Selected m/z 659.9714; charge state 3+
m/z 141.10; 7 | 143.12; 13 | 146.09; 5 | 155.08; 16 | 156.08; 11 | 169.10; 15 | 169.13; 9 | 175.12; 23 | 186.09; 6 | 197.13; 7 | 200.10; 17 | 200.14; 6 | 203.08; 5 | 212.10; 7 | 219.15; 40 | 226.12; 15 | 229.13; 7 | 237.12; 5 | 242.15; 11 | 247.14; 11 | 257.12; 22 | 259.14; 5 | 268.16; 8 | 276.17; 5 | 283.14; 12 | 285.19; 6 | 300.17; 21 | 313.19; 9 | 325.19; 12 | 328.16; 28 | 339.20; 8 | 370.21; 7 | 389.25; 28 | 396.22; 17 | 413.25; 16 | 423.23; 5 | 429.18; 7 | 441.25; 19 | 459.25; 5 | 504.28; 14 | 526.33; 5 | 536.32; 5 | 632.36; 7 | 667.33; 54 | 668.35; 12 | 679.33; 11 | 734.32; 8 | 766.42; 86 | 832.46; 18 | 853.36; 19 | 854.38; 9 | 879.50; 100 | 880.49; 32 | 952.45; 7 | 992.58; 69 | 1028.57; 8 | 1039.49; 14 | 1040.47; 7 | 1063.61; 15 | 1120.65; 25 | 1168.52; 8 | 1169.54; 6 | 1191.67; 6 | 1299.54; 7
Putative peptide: FVYTPAMESVC[Propionamide]GYFHR (favoured, 75%)
Interpreted peaks: 175.12 y1; 219.15 a2; 229.13 b2-H2O; 247.14 b2; 459.25 y3; 679.33 b6; 734.32 y12++; 853.36 y6; 952.45 y7; 1039.49 y8; 1168.52 y9; 1299.54 y10

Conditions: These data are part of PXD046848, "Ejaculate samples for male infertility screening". Taxonomy: Homo sapiens. The study compares the proteome of whole ejaculate with the proteomes of seminal plasma and spermatozoa separated from the same ejaculate. The aim is to judge whether ejaculate can serve as a simple specimen for protein markers of male fertility. Semen came from three healthy normozoospermic fertile donors; each fraction was measured by label-free shotgun proteomics with technical replicate injections. Sample details: material: seminal plasma; clinical group: healthy normozoospermic fertile. The proteins were cleaved with trypsin. Instrument for these spectra: Q Exactive HF.